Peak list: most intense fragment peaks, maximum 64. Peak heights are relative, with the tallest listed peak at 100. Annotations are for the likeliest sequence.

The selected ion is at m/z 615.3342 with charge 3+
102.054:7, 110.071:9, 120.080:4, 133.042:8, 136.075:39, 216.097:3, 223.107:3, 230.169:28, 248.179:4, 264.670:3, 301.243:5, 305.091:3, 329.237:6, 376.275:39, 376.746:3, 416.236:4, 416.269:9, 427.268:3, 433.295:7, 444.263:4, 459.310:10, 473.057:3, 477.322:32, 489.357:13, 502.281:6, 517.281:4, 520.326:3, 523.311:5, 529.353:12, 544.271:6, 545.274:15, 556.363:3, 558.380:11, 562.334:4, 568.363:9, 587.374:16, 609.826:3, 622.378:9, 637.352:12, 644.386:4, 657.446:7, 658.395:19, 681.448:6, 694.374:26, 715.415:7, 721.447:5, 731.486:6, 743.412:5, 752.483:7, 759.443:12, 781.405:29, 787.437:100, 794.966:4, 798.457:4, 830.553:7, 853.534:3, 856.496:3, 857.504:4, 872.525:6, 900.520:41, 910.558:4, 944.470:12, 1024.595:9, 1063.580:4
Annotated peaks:
y1	376.275
y2	477.322
y3	637.352
y4	694.374
y5	781.405
y6	944.470
b1	329.237
b2	416.269
b3	529.353
b4	658.395
b5	787.437
b6	900.520
b7	1063.580
y2-H2O	459.310
a1	301.243
a5	759.443
a6	872.525
internal-SGC[+57.0215]	305.091
imm. E	102.054
imm. C(cam)	133.042
imm. Y	136.075
tag ion	230.169
Possible identities:
1) [+229.1629]-VSLEEIYSGC[+57.0215]TK[+229.1629]: 0.99
Modified residues: a TMT 6/10/11-plex tag on the N-terminus, carbamidomethylation on C10 and a TMT 6/10/11-plex tag on K12
Formula: C75[13C]8H136N16[15N]2O26S
Calculated monoisotopic mass: 1842.9803 Da
Mass error: +0.3 ppm

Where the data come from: The sample was sourced from Felis catus. Conditions of this sample: material: kidney cortex. The peptides come from proteins digested with trypsin. Instrument: Orbitrap Fusion Lumos.